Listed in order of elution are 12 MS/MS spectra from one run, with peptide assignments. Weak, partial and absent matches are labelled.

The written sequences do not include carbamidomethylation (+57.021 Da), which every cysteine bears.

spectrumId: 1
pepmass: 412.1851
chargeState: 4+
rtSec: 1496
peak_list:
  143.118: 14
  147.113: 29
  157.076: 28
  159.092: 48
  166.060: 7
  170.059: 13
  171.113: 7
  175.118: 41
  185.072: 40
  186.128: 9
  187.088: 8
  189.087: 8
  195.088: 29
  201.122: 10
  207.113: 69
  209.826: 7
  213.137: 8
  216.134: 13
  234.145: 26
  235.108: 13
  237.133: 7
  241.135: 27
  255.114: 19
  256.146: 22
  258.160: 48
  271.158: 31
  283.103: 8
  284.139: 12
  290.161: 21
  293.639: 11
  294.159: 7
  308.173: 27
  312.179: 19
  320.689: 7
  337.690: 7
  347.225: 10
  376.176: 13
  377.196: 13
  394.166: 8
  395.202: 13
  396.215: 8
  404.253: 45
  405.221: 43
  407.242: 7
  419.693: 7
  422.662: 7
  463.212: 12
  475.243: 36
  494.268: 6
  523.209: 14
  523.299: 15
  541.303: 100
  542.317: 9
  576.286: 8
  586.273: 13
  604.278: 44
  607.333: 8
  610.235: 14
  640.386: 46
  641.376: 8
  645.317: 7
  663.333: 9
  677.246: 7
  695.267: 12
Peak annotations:
  175.12 y1 +R
  312.18 y2 +H
  475.24 y3 +Y
  604.28 y4 +E
  376.18 y5++ +F
  419.69 y6++ +S
  523.21 b4
  695.27 b6 +DG
  586.27 y4-H2O
  293.64 y4-H2O++
  677.25 b6-H2O
Possible identities: {"LQQEDGISFEYHR, carrying an aluminium ion in place of three protons (+23.958 Da) at an undetermined site": "probable, 90%"}

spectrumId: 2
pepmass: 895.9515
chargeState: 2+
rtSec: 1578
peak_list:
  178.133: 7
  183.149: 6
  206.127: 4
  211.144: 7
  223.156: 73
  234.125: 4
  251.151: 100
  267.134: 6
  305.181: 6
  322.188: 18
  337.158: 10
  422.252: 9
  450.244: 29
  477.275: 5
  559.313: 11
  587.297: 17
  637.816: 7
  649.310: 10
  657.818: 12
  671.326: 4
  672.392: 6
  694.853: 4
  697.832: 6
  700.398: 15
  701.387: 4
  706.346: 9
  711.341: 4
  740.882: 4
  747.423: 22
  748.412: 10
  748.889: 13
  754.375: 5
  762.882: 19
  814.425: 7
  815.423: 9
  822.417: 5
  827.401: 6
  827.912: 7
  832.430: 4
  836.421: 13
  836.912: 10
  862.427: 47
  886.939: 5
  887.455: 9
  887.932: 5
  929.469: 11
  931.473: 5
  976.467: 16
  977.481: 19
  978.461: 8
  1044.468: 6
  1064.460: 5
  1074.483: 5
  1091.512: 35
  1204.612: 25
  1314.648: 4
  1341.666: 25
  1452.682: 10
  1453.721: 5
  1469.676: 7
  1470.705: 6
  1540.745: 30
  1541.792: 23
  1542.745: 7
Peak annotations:
  267.13 y2 +FT
  477.28 y4 +PL
  747.42 y6 +RN
  862.43 y7 +D
  977.48 y8 +N[+0.9840]
  1091.51 y9 +N
  1204.61 y10 +L
  1341.67 y11 +H
  671.33 y11++
  1540.75 y13 +AQ
  251.15 b2 +HL
  322.19 b3 +A
  450.24 b4 +Q
  587.30 b5 +H
  700.40 b6 +L
  814.43 b7 +N
  929.47 b8 +N[+0.9840]
  1044.47 b9 +D
  1314.65 b11 +RN
  657.82 b11++
  706.35 b12++ +P
  762.88 b13++ +L
  836.42 b14++ +F
  1074.48 y9-NH3
  1452.68 y12-NH3
  649.31 b11-NH3++
  697.83 b12-NH3++
  754.38 b13-NH3++
  827.40 b14-H2O++
  827.91 b14-NH3++
  223.16 a2
  422.25 a4
  559.31 a5
  672.39 a6
  886.94 precursor-H2O++
  183.15 internal PL-CO
  211.14 internal PL
Possible identities: {"HLAQHLNN[+0.9840]DRNPLFT": "probable, 95%"}

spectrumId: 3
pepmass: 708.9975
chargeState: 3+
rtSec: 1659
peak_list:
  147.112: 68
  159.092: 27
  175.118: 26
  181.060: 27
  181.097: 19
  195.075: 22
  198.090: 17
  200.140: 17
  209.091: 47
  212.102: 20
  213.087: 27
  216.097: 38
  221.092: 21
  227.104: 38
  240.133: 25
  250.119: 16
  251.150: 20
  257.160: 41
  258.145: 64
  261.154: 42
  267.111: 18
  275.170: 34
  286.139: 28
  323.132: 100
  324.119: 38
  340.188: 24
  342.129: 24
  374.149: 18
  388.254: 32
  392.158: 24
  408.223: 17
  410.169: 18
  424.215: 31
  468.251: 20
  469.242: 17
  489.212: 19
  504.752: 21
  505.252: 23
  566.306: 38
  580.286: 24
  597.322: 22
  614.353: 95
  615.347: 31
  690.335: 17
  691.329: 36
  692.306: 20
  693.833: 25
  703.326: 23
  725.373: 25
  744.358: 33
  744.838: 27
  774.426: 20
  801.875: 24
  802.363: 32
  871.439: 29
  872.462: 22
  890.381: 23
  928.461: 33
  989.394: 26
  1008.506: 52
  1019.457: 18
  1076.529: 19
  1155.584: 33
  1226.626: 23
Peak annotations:
  147.11 y1 +K
  275.17 y2 +Q
  388.25 y3 +L
  614.35 y5 +PE
  871.44 y7 +EQ
  1008.51 y8 +H
  504.75 y8++
  1155.58 y9 +F
  1226.63 y10 +A
  693.83 y11++ +C
  744.36 y12++ +T
  801.88 y13++ +D
  1019.46 y17++
  216.10 b2 +SQ
  410.17 b4 +PN[-17.0265]
  257.16 y2-H2O
  258.15 y2-NH3
  597.32 y5-NH3
  725.37 y6-NH3
  198.09 b2-H2O
  392.16 b4-H2O
  703.33 precursor-NH3+++
  323.13 internal QPN[-17.0265]
  340.19 internal PEL
  505.25 y8++ M+1
Possible identities: {"SQPN[-17.0265]LDTCAFHEQPELQK": "favoured, 70%", "none of these": "outside chance, 30%"}

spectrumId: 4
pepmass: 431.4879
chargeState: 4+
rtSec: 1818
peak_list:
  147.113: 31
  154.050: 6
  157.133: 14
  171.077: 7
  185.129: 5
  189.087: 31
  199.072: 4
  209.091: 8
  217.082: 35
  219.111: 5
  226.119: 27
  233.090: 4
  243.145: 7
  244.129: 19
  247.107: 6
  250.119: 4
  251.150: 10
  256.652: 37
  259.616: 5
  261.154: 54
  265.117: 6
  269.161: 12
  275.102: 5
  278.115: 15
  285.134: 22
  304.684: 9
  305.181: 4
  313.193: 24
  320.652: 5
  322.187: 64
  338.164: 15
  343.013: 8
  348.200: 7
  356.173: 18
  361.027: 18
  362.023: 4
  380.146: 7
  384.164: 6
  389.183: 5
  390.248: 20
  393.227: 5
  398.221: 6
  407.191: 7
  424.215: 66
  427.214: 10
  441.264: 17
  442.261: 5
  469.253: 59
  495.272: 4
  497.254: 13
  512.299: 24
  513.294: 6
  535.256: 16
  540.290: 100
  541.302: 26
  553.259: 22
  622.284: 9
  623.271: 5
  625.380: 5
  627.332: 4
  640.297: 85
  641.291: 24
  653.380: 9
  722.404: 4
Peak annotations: -
Possible identities: no confident match

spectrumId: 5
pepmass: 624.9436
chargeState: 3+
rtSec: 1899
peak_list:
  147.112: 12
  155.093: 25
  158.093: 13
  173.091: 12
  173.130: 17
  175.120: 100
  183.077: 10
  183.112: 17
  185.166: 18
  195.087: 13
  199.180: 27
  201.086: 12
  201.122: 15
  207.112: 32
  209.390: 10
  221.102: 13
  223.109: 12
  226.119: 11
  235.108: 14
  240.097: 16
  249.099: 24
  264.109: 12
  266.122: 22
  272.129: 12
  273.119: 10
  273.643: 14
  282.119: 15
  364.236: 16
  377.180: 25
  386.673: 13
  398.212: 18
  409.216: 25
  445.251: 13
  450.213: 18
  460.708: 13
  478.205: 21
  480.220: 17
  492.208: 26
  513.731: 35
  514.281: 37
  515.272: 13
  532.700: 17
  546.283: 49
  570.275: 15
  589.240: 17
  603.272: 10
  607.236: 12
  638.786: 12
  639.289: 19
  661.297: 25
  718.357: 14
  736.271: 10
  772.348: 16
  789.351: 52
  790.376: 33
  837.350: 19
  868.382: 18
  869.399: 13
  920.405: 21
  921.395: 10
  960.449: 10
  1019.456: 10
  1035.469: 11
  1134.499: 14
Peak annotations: -
Possible identities: no peptide assigned

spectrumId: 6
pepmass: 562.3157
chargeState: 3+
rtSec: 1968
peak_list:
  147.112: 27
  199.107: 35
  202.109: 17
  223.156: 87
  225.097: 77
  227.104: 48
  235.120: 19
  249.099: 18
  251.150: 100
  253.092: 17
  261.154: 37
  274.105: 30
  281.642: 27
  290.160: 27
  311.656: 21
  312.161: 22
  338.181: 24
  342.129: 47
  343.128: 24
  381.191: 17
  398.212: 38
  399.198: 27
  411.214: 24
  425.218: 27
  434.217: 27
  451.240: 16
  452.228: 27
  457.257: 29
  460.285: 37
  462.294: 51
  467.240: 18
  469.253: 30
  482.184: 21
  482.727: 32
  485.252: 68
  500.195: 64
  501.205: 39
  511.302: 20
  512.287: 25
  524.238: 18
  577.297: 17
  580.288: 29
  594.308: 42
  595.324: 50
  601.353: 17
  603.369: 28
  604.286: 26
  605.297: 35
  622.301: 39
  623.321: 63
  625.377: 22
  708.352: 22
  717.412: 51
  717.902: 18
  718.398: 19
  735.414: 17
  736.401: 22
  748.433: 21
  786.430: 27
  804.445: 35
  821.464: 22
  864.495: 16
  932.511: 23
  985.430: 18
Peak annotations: -
Possible identities: no peptide assigned

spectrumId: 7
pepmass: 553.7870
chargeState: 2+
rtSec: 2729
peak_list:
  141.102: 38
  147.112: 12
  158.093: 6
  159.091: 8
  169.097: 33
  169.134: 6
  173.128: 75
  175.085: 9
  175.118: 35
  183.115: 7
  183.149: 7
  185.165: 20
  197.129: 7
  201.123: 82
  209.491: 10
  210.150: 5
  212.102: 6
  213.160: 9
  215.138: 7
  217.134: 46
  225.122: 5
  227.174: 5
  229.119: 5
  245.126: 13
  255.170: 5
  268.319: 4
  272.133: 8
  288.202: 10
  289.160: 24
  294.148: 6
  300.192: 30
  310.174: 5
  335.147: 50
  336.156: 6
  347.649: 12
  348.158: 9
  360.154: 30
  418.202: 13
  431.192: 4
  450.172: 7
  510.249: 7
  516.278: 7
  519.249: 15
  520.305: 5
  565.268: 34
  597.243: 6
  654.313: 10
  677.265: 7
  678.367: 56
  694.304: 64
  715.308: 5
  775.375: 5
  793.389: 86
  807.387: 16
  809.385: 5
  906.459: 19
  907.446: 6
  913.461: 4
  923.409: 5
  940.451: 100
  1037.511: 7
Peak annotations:
  175.12 y1 +R
  335.15 y2 +C
  450.17 y3 +D
  597.24 y4 +F
  694.30 y5 +P
  347.65 y5++
  807.39 y6 +L
  906.46 y7 +V
  201.12 b2 +SI
  300.19 b3 +V
  158.09 y1-NH3
  677.27 y5-NH3
  183.12 b2-H2O
  173.13 a2
  360.15 internal PFD
Possible identities: {"SIVLPFDCR": "secure, 99%"}

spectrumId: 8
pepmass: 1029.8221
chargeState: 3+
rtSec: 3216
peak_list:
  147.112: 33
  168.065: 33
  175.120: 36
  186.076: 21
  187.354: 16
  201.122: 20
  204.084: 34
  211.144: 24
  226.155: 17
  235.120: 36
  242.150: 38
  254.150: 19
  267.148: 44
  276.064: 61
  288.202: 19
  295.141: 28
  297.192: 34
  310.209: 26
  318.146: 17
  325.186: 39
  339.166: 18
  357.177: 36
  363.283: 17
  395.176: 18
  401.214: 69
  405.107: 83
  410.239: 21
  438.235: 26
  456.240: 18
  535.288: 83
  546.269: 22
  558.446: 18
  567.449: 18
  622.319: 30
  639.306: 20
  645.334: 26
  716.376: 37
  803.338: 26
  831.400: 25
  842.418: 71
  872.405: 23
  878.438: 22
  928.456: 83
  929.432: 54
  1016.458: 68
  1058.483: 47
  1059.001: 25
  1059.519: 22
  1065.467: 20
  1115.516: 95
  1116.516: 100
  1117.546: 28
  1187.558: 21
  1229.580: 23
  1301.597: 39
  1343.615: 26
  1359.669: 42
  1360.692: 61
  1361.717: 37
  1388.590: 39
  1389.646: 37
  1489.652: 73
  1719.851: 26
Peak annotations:
  147.11 y1 +K
  438.24 y4 +GYA
  535.29 y5 +P
  622.32 y6 +S
  872.41 y8 +SY
  929.43 y9 +G
  1016.46 y10 +S
  1058.48 y21++
  276.06 b2 +CD
  405.11 b3 +E
  201.12 y2-NH3
  1187.56 b11-H2O
  310.21 internal PLV
  318.15 internal PGY
Possible identities: {"CDEPLVSGLPHVAFSSSSSISGSYSPGYAK as its M+1 isotope": "probable, 90%"}

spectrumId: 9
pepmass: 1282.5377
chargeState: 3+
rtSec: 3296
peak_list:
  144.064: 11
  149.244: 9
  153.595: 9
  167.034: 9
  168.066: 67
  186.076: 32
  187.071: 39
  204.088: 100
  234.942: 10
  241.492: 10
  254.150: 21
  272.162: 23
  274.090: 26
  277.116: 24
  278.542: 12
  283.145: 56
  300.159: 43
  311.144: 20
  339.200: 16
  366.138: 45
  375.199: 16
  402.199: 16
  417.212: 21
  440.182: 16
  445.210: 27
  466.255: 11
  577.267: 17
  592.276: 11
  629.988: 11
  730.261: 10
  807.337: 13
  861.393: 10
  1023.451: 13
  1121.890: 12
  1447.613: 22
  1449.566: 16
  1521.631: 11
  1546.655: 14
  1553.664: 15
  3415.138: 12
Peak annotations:
  375.20 y3 +NNK
  577.27 y5 +SD
  807.34 y7 +TE
  1447.61 y13
  1546.66 y14 +V
  187.07 b2 +EG
  300.16 b3 +I
  445.21 b4-H2O
  592.28 b5-H2O
  272.16 a3
  440.18 internal YFE
Possible identities: {"EGIYFEPDCSSEDM[+15.9949]DHGVLVVGYGFESTESDNNK as its M+3 isotope": "uncertain, 55%", "none of these": "uncertain, 45%"}

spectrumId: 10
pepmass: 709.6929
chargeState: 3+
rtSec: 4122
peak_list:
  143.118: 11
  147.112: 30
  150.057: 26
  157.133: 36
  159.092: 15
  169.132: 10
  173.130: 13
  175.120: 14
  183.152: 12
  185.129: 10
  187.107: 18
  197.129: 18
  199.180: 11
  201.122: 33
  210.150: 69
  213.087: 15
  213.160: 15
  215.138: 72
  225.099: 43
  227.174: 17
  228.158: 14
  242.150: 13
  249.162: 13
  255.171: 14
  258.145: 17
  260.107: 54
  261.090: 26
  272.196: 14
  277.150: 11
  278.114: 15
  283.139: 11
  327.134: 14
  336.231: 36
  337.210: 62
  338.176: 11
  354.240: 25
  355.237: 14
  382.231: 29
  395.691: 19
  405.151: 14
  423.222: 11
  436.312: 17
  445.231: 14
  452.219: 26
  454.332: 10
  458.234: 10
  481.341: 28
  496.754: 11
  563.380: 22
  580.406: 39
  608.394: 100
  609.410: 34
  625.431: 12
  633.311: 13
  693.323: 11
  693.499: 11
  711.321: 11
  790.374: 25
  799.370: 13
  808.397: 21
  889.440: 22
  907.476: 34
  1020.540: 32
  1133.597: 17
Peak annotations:
  150.06 y1 +M
  278.11 y2 +Q
  225.10 b2 +SH
  338.18 b3 +I
  452.22 b4 +N
  808.40 b8
  907.48 b9 +V
  1020.54 b10 +L
  260.11 y2-H2O
  261.09 y2-NH3
  633.31 b6-NH3
  790.37 b8-H2O
  395.69 b8-H2O++
  889.44 b9-H2O
  445.23 b9-H2O++
  258.15 internal GTV
Possible identities: {"SHINPTGTVLLQLENTMQM": "probable, 90%"}

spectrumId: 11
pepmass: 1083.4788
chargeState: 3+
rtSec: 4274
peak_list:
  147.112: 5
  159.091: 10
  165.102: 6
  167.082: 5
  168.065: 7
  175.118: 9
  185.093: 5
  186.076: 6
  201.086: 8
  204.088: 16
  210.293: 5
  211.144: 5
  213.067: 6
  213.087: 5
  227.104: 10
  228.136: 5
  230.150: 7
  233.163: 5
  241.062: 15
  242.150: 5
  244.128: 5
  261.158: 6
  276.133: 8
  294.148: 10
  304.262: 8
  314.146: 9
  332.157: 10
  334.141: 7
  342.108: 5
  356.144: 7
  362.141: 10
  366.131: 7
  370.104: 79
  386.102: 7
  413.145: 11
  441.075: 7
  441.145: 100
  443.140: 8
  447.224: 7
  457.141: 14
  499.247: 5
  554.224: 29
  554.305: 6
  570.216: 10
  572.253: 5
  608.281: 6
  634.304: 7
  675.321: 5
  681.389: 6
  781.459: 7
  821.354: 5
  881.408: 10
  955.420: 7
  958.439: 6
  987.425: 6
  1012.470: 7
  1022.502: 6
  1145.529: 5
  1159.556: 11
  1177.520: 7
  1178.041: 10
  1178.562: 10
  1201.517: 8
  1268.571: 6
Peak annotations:
  175.12 y1 +R
  608.28 y5
  881.41 y7 +CL
  1268.57 y11
  276.13 b2 +QF
  159.09 immonium W
Possible identities: {"QFAAWFEEAVQCPDIGEANAMCLATCTR as its M+2 isotope": "outside chance, 30%", "KGQSM[+15.9949]YHYSKLSCMTSCEDINFLGFTK": "outside chance, 10%", "none of these": "uncertain, 60%"}

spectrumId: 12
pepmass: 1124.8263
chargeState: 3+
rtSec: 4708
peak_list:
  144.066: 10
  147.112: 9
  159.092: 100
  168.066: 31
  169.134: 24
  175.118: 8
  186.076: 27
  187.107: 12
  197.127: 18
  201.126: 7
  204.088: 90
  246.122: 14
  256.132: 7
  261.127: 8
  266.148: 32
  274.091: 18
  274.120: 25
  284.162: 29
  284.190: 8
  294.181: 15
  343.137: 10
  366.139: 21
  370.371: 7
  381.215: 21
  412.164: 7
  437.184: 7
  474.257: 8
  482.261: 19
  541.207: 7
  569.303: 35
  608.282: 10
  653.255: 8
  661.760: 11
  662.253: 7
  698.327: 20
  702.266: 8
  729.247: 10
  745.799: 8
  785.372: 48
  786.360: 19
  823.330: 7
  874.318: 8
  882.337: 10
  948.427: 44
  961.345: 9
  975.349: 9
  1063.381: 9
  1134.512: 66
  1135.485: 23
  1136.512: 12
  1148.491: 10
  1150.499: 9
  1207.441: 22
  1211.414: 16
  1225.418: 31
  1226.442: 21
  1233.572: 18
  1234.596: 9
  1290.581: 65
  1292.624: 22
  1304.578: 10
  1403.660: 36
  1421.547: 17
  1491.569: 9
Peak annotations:
  147.11 y1 +K
  294.18 y2 +F
  381.22 y3 +S
  482.26 y4 +T
  569.30 y5 +S
  698.33 y6 +E
  785.37 y7 +S
  948.43 y8 +Y
  1134.51 y9 +W
  1233.57 y10 +V
  1290.58 y11 +G
  1403.66 y12 +I
  729.25 b6
  961.35 b8 +MT
  1211.41 b10 +SY
  608.28 y10-H2O++
  169.13 internal PV-CO
  187.11 internal VS
  197.13 internal PV
  266.15 internal PVS-H2O
  284.16 internal PVS
  437.18 internal WYS
  159.09 immonium W
Possible identities: {"CGENMHMTSYPVSW[+15.9949]SSVIGVWYSESTSFK": "favoured, 80%", "CGENMHM[+15.9949]TSYPVSWSSVIGVWYSESTSFK": "outside chance, 10%", "CGENMHMTSYP[+15.9949]VSWSSVIGVWYSESTSFK": "outside chance, 10%"}

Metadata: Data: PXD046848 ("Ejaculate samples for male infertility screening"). The sample was sourced from Homo sapiens. The study compares the proteome of whole ejaculate with the proteomes of seminal plasma and spermatozoa separated from the same ejaculate. The aim is to judge whether ejaculate can serve as a simple specimen for protein markers of male fertility. Semen came from three healthy normozoospermic fertile donors; each fraction was measured by label-free shotgun proteomics with technical replicate injections. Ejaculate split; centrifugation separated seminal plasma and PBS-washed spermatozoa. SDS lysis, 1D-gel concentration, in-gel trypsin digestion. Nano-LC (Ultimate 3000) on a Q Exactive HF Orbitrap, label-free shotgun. Enzyme: trypsin. MS instrument: Q Exactive HF.